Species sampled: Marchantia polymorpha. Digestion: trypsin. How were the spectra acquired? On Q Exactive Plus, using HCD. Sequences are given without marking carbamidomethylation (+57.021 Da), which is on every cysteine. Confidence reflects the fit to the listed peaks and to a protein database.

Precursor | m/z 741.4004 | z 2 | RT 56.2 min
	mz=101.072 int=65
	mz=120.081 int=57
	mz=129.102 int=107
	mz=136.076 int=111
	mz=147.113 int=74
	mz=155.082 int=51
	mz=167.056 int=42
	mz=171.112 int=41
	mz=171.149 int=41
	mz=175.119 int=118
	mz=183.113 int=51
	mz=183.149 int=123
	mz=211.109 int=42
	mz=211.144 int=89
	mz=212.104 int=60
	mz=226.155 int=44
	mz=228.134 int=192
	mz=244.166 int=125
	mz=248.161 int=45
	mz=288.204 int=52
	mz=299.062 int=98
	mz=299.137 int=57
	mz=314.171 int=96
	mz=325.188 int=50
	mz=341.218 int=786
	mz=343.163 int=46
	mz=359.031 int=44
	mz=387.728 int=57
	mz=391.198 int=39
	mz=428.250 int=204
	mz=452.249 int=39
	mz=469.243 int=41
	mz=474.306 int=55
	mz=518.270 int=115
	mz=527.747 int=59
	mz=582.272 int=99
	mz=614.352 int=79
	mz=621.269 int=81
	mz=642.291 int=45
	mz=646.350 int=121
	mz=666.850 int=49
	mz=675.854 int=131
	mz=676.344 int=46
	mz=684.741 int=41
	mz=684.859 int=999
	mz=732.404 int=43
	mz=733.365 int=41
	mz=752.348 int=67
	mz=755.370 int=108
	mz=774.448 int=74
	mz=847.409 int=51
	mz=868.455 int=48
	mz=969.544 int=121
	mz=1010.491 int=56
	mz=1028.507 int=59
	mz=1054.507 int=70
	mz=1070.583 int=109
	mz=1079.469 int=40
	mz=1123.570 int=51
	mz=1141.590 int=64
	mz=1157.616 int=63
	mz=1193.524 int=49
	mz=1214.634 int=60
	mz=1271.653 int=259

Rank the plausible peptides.
LPGGSTGGQISVSPPK (99%)

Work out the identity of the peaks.
m/z 684.859: y15²⁺
m/z 341.218: y3
m/z 1271.653: y14
m/z 428.250: y4
m/z 675.854: y15-H2O²⁺
m/z 244.166: y2
m/z 183.149: a2
m/z 969.544: y10
m/z 1070.583: y11
m/z 755.370: b9
m/z 129.102: y1-H2O
m/z 211.144: b2
m/z 614.352: y6
m/z 147.113: y1
m/z 101.072: imm(Q)
m/z 1141.590: b13
m/z 1157.616: y12
m/z 1214.634: y13
m/z 212.104: internal-PGG
m/z 299.137: internal-PGGS
m/z 155.082: internal-PG
m/z 1123.570: b13-H2O
m/z 325.188: b4
m/z 868.455: b10
m/z 676.344: y15-NH3²⁺
m/z 226.155: y2-H2O
m/z 732.404: prec-H2O²⁺

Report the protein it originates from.
Uncharacterized protein (Mp_3g19350, A0AAF6B2I9), residues 1477 to 1492.

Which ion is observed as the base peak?
m/z 684.859, ion y15²⁺, the last 15 residues (PGGSTGGQISVSPPK), charge 2+.